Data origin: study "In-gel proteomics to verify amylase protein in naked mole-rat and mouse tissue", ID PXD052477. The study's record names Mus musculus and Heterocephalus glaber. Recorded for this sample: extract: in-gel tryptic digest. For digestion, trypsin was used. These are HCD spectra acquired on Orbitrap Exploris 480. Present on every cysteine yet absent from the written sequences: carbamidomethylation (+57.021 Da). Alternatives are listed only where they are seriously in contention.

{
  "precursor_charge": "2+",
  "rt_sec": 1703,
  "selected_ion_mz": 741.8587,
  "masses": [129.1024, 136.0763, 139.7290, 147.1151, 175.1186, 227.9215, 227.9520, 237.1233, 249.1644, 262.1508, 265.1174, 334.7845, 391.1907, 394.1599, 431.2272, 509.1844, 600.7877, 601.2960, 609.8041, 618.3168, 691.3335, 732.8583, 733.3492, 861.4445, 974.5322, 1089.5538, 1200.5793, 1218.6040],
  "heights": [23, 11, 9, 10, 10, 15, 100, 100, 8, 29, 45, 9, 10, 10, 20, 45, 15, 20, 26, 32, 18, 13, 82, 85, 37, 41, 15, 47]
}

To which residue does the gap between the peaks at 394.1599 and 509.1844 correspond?
Spacing 115.0245 -> aspartate (D), residue mass 115.0269.

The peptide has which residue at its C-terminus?
Arginine, R.

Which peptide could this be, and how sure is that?
TYEDIKDNLESR
Chance of being right: 99%
Lower-ranked matches: nothing close

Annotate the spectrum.
136.0763 Imm-Y, 175.1186 y1, 237.1233 a2, 262.1508 y2, 265.1174 b2, 391.1907 y3, 394.1599 b3, 431.2272 y7++, 509.1844 b4, 600.7877 y10-H2O++, 601.2960 y5-NH3, 609.8041 y10++, 618.3168 y5, 691.3335 y11++, 732.8583 precursor-H2O++, 733.3492 y6, 861.4445 y7, 974.5322 y8, 1089.5538 y9, 1200.5793 y10-H2O, 1218.6040 y10

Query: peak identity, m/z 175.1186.
The peak at m/z 175.1186 is y1: the last residue (R), charge 1+.

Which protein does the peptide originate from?
Sulfurtransferase (Mpst, A0AAX6P7S0, Heterocephalus glaber), residues 187 to 198 (not unique: other genes encoding it, 1).